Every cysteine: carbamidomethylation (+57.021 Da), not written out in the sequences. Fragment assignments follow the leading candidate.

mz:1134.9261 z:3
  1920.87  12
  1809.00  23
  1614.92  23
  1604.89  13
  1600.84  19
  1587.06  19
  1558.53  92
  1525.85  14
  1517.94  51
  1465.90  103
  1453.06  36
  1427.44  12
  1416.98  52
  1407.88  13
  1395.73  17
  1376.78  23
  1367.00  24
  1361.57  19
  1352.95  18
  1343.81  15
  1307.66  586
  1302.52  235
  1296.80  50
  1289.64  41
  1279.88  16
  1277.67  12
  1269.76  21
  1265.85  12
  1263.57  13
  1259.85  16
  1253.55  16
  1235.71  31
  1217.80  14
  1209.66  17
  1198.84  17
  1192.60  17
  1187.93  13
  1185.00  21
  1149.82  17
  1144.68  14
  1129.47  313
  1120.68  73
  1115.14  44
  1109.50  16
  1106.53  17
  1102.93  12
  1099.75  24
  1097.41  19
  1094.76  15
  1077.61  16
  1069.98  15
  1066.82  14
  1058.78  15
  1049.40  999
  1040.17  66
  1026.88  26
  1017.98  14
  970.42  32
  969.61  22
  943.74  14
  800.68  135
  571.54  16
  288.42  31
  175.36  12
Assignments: 288.42 y2 +IR; 800.68 y7; 1099.75 y10 +ALD; 1269.76 y12 +AV; 1465.90 y14 +PV; 1367.00 y25^2; 1453.06 y27^2 +AT; 1307.66 b12; 1517.94 b14 +PI; 969.61 b17^2 +TYR; 1416.98 b26^2; 1558.53 b29^2 +GPE; 1614.92 b30^2 +I; 1289.64 b12-18; 1235.71 b23-18^2; 1376.78 a13; 1302.52 b24^2 or y24^2
Call: NVREATESFASDPITYRPVAVALDTKGPEIR
ID confidence: secure
Mods: none; Share of listed intensity explained: 41%; Bond coverage: 11 of 30; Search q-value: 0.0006; From protein: Pyruvate kinase (PKM, A0ABM5EXZ5); Protein's organism: Pogona vitticeps; Observed mass: 3401.756 Da

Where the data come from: Species of origin: Pogona vitticeps. Digestion: trypsin. Spectrometer: Orbitrap Fusion Lumos. Fragments were measured at unit resolution, so match them within 0.5 m/z.